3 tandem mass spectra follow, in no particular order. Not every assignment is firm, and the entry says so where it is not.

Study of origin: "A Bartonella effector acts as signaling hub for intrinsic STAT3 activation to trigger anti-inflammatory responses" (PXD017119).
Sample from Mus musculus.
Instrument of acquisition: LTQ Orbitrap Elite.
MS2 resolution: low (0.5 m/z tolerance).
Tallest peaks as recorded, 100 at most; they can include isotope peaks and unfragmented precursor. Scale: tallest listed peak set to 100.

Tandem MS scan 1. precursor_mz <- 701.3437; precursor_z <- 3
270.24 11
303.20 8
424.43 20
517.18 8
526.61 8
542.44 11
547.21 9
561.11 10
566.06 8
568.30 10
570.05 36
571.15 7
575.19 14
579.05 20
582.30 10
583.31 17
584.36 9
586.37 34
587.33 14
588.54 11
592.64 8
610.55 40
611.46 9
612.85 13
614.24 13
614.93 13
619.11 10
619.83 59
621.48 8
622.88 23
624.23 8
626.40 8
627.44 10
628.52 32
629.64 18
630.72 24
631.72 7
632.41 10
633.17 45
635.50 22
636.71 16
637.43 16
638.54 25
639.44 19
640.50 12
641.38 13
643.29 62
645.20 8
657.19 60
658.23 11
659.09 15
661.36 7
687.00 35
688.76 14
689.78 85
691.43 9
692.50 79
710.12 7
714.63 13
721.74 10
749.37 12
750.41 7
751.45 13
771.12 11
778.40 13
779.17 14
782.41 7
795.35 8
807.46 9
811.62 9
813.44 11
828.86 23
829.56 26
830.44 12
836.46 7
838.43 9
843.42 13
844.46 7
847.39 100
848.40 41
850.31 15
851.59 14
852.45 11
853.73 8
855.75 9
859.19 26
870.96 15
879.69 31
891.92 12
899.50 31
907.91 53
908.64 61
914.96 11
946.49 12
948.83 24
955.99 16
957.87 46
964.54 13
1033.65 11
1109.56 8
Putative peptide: STVGTTKPPAESVYTS[Phospho]LQR (80%) or STVGTTKPPAESVYT[Phospho]SLQR (15%)
The doubt is over which residue is modified.
Annotated peaks, taking the likeliest candidate: 303.20 is y2, 547.21 is b6, 579.05 is b12^2+, 583.31 is y4, 586.37 is y5-98, 587.33 is y5-98 iso1, 628.52 is b13^2+, 710.12 is b14^2+, 714.63 is y12^2+, 749.37 is y6-98, 750.41 is y6-98 iso1, 778.40 is y13^2+, 795.35 is b16-98^2+, 828.86 is y14^2+, 847.39 is y6, 848.40 is y6 iso1, 879.69 is y15^2+, 907.91 is y16^2+, 946.49 is y7, 957.87 is y17^2+, 964.54 is b18^2+, 1033.65 is y8

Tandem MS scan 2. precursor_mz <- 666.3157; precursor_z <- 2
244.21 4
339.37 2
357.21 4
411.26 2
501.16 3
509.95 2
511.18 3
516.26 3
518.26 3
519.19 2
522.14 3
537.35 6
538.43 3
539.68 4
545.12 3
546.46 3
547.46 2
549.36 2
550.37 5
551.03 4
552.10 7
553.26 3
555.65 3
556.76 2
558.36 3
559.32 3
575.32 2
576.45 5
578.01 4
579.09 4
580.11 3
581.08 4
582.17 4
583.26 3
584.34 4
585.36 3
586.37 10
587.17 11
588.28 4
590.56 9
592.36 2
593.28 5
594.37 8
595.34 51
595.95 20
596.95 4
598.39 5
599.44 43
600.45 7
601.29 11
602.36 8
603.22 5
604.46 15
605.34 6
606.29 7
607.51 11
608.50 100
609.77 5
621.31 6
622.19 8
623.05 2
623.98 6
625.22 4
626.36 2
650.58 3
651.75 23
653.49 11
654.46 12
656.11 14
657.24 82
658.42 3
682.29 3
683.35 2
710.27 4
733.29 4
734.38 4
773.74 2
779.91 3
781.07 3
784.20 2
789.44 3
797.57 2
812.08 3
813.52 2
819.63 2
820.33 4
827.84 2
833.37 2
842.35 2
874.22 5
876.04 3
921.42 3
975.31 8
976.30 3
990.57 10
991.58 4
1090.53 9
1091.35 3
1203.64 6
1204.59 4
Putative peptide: KLDTFQSTS[Phospho]PK (99%)
Residues whose order the peaks leave open: T4-Q6, P10-K11
Annotated peaks: 244.21 is y2, 339.37 is b3-18, 357.21 is b3, 411.26 is y3, 587.17 is b5-18, 599.44 is y5, 600.45 is y5 iso1, 657.24 is p-18^2+, 733.29 is b6, 820.33 is b7, 921.42 is b8, 990.57 is b9-98, 991.58 is b9-98 iso1, 1090.53 is y9, 1091.35 is y9 iso1, 1203.64 is y10, 1204.59 is y10 iso1

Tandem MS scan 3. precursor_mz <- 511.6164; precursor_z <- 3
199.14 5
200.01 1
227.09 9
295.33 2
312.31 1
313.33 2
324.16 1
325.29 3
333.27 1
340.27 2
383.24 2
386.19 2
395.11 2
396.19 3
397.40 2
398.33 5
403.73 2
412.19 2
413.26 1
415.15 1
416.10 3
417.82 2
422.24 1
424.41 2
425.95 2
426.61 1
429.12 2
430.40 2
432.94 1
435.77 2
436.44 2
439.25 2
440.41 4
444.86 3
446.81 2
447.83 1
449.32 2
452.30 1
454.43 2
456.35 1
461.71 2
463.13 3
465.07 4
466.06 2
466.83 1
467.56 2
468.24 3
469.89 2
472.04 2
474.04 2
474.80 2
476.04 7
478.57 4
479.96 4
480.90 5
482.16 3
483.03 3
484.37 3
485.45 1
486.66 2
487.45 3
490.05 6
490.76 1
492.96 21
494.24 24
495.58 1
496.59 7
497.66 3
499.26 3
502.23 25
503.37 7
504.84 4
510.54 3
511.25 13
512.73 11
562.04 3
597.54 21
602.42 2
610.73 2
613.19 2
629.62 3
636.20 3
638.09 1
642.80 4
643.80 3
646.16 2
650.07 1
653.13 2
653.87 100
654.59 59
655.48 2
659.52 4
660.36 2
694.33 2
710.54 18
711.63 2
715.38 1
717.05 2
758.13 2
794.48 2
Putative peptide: IILRLS[Phospho]PTWPTR (40%) or IILRLSPT[Phospho]WPTR (5%)
The doubt is over which residue is modified.
Annotated peaks, taking the likeliest candidate: 199.14 is a2, 227.09 is b2, 597.54 is y9^2+, 653.87 is y10^2+, 710.54 is y11^2+